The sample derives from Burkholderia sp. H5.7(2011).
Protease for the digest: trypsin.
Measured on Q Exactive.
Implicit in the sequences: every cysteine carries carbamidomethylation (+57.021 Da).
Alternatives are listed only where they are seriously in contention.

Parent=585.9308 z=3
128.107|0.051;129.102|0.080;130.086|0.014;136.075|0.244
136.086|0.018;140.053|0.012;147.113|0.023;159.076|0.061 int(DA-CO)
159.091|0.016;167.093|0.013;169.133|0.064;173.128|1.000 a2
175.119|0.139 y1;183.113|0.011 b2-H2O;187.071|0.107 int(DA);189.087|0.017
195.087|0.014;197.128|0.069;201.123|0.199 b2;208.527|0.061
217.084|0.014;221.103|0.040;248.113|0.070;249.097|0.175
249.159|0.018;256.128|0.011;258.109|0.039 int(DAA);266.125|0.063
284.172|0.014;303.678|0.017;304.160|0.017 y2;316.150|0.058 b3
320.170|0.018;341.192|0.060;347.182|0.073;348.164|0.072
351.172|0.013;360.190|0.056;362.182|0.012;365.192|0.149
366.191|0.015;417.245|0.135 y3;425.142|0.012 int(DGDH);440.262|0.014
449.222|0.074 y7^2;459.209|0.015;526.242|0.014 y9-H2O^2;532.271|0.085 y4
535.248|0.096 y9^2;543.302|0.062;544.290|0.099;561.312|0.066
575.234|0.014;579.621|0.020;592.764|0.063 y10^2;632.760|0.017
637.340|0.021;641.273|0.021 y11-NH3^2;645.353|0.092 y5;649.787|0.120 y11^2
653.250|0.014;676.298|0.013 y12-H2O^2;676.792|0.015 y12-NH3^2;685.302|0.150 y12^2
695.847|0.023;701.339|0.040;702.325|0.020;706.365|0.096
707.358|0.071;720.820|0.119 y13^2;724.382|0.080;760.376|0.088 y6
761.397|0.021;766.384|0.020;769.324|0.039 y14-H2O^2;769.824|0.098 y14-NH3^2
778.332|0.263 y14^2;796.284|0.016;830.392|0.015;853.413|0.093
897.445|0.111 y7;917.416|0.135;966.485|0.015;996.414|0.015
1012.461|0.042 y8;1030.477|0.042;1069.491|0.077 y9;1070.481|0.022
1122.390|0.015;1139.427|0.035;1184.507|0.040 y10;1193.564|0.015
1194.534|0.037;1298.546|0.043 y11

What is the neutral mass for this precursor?
The expression (m/z − 1.00728) × 3 evaluates to 1754.771 Da.

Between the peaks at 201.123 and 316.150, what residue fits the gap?
Gap of 115.027 observed, consistent with residue mass 115.027 for aspartate (D).

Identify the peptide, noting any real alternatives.
* TVDAANDGDHDIDLER: 99%
Probably co-isolated: QHVPVYISENM[Oxidation]VGHK [z=3] - y1 147.11, b2 266.13, y2 284.17, y3 341.19, b3 365.19, y4 440.26, b5 561.31, y6 701.34, y8 917.42, y10 1193.56